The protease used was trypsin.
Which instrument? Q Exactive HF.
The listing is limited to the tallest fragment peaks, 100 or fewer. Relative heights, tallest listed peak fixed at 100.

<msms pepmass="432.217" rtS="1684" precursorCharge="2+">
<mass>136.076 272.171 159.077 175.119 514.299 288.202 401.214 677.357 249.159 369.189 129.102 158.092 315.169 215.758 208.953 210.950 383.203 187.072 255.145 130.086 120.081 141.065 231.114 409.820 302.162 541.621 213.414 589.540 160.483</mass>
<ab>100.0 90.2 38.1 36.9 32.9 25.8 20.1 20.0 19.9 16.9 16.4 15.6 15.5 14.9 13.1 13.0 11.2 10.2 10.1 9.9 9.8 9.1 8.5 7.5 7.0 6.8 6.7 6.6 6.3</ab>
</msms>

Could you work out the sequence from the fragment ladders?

The precursor, m/z 432.217 with charge state 2+, has neutral mass 862.419 Da.

y series (read from the C-terminus; start 19.018, water plus a proton):
y1 175.119: +156.101 = R
y2 272.171: +97.052 = P
y3 401.214: +129.043 = E
y4 514.299: +113.085 = L/I
y5 677.357: +163.058 = Y
From the final y ion to the full peptide (MH+): 186.07 = a mass that would fit W, or A + D, or E + G

Partial sequence: {186.07}YLEPR. Leu and Ile weigh the same, so both are written L.

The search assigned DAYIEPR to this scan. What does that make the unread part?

- DA: calculated 186.064, observed 186.07
Total: 862.418 Da calculated, 862.419 Da from the precursor.

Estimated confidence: 0.99
Assignments: 136.076 (immonium Y), 158.092 (y1-NH3), 159.077 (a2), 175.119 (y1), 187.072 (b2), 255.145 (y2-NH3), 272.171 (y2), 383.203 (y3-H2O), 401.214 (y3), 514.299 (y4), 677.357 (y5)